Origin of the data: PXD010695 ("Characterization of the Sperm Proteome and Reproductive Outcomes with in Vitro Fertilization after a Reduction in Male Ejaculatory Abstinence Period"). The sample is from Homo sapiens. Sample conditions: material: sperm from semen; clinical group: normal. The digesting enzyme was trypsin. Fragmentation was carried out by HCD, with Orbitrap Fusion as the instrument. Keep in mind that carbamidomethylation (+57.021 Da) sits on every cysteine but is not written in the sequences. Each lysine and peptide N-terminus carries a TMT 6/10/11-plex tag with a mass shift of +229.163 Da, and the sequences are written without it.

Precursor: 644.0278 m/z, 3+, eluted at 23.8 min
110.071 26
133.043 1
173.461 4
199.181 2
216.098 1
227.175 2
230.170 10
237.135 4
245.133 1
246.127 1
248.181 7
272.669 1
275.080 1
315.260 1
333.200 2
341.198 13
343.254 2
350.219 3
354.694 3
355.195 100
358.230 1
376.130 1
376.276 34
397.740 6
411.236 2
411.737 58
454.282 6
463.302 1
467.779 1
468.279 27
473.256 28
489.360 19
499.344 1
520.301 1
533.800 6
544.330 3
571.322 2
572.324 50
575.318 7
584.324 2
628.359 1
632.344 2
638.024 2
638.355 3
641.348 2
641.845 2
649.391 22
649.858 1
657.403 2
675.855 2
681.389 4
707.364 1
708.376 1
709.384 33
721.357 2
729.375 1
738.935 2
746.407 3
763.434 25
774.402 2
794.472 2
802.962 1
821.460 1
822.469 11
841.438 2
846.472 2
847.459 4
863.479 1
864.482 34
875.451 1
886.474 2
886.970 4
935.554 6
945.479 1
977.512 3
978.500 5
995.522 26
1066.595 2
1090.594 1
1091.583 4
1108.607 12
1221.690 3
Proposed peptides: {"QDVHLLMTNCIK": "very strong"}
Mods: only the fixed ones
Formula: C78[13C]8H146N20[15N]2O23S2
Error: +1.8 ppm
Backbone bonds with an ion: 11 of 11
Source protein: AP-1 complex subunit gamma-1 (AP1G1, O43747)
Observed mass: 1929.062 Da
Interpreted peaks: [(110.071, "Imm-H"), (133.043, "Imm-C(cam)"), (199.181, "internal-LL-28"), (216.098, "internal-TN"), (227.175, "internal-LL"), (230.170, "intact tag"), (237.135, "internal-VH"), (245.133, "internal-LM"), (275.080, "internal-NC"), (350.219, "internal-VHL"), (355.195, "b4(2+)"), (358.230, "b1"), (376.130, "internal-TNC"), (376.276, "y1"), (411.737, "b5(2+)"), (463.302, "internal-VHLL"), (468.279, "b6(2+)"), (473.256, "b2"), (489.360, "y2"), (533.800, "b7(2+)"), (544.330, "a3"), (572.324, "b3"), (575.318, "b8-18(2+)"), (584.324, "b8(2+)"), (632.344, "b9-18(2+)"), (638.024, "precursor-18(3+)"), (638.355, "precursor-17(3+)"), (641.348, "b9(2+)"), (641.845, "b9(2+) iso1"), (649.391, "y3"), (681.389, "a4"), (709.384, "b4"), (721.357, "b10(2+)"), (746.407, "y4-17"), (763.434, "y4"), (794.472, "a5"), (822.469, "b5"), (846.472, "y5-18"), (847.459, "y5-17"), (864.482, "y5"), (935.554, "b6"), (977.512, "y6-18"), (978.500, "y6-17"), (995.522, "y6"), (1066.595, "b7"), (1090.594, "y7-18"), (1091.583, "y7-17"), (1108.607, "y7"), (1221.690, "y8")]